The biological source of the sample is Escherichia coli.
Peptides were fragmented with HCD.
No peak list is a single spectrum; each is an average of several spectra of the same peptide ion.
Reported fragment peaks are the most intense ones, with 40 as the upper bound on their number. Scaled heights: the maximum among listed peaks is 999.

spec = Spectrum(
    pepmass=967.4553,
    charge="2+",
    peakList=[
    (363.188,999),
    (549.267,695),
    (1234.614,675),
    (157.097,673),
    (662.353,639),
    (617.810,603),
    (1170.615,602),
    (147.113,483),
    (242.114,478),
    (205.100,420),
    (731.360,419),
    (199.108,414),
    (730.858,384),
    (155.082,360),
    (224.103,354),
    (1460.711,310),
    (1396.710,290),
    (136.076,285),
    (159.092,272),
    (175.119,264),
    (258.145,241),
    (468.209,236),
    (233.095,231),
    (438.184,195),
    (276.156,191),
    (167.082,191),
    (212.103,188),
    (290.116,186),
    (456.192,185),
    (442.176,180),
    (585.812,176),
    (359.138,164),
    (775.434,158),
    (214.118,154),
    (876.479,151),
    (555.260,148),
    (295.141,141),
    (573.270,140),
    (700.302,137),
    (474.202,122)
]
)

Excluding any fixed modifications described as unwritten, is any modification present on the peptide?
Yes, namely oxidation on M10.

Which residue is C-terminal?
Lysine, written K.

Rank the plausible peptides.
TMGPSPEPNM[+15.9949]TILWSEK
Probability correct: 0.99

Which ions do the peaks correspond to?
y(3)+ at 363.188, y(4)+ at 549.267, y(10)+ at 1234.614, y(5)+ at 662.353, y(10)++ at 617.810, y(10)-CH4SO+ at 1170.615, y(1)+ at 147.113, int GPS at 242.114, a(2)+ at 205.100, y(12)++ M+1 at 731.360, y(12)++ at 730.858, int GP at 155.082, int GPS-H2O at 224.103, y(12)+ at 1460.711, y(12)-CH4SO+ at 1396.710, W immonium at 159.092, y(2)-H2O+ at 258.145, b(2)+ at 233.095, y(2)+ at 276.156, int PN at 212.103, b(3)+ at 290.116, b(5)-H2O+ at 456.192, y(10)-CH4SO++ at 585.812, int PNM[+15.9949] at 359.138, y(6)+ at 775.434, y(7)+ at 876.479, int PNM[+15.9949]TI at 573.270, b(7)+ at 700.302, b(5)+ at 474.202

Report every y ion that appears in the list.
y1, y2, y3, y4, y5, y6, y7, y10 and y12.

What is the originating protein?
Formate acetyltransferase 1 (pflB, P09373), residues 363 to 379.

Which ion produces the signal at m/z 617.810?
Assignment for m/z 617.810: y(10)++, i.e. the last 10 residues (PNMTILWSEK), charge 2+.

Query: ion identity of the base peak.
m/z 363.188 is y(3)+: the last 3 residues (SEK), charge 1+.